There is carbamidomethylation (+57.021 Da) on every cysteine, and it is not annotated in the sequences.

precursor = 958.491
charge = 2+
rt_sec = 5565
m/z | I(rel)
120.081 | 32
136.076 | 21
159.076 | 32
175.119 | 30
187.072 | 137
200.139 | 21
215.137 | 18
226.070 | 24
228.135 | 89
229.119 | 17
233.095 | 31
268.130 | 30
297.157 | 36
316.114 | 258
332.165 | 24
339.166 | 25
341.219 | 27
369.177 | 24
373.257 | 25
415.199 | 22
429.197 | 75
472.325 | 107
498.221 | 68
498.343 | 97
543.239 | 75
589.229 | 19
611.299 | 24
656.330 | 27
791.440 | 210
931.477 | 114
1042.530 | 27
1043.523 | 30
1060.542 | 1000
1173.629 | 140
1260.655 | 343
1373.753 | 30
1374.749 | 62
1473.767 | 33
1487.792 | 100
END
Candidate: DAEINLSLPGDGFDVVVR [0.99]
PTMs: none; Formula: C84H134N22O29; Bond coverage: 11 of 17; Stretches of unproven order: D1-A2, P9-D11, G12-D14
Labelled peaks: y1 at 175.119, y3 at 373.257, y4 at 472.325, y7 at 791.440, y10 at 1060.542, y11 at 1173.629, y12 at 1260.655, y13 at 1373.753, y14 at 1487.792, b2 at 187.072, b3 at 316.114, b4 at 429.197, b5 at 543.239, b6 at 656.330, y10-H2O at 1042.530, y10-NH3 at 1043.523, a2 at 159.076, int. IN-CO at 200.139, int. IN at 228.135, int. INL at 341.219, int. PGDGFD at 589.229, imm. F at 120.081

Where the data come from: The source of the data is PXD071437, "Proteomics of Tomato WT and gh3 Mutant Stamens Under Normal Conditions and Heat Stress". Material from Solanum lycopersicum was analysed. Experimental condition: strain: Micro-Tom; material: stamens from 10 mm floral buds. The proteins underwent trypsin digestion. The spectra were recorded on Q Exactive.